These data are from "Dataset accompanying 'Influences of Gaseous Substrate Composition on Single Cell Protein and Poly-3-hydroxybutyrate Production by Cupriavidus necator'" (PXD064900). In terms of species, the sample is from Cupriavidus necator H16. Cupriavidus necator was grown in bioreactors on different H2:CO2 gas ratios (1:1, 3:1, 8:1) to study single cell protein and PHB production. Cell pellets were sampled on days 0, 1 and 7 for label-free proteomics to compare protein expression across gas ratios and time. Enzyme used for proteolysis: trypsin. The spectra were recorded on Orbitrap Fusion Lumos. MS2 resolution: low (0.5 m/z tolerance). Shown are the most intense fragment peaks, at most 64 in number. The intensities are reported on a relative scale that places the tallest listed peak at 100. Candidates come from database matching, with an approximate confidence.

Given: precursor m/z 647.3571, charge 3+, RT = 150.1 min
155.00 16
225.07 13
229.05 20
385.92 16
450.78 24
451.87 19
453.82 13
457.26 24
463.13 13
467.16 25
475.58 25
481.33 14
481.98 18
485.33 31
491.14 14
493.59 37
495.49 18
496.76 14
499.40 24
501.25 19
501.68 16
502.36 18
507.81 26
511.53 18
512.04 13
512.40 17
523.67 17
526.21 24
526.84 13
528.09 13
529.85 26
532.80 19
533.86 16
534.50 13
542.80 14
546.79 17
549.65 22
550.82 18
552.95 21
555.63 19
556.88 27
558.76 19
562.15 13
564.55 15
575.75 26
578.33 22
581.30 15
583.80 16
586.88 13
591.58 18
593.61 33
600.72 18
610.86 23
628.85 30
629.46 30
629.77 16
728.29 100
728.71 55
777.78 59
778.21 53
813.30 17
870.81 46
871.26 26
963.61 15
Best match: GAADAVAVIADALGSEVVRR
Est. probability: 90%
Formula: C82H142N26O28
Calculated mass: 1939.0487 Da
Intensity explained: 19%
Bond coverage: 4 of 19
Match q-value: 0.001
Observed mass: 1939.049 Da
Fragment matches:
y11++ 586.88
y14++ 728.29
y15++ 777.78
y17++ 870.81
b6 485.33
b6-H2O 467.16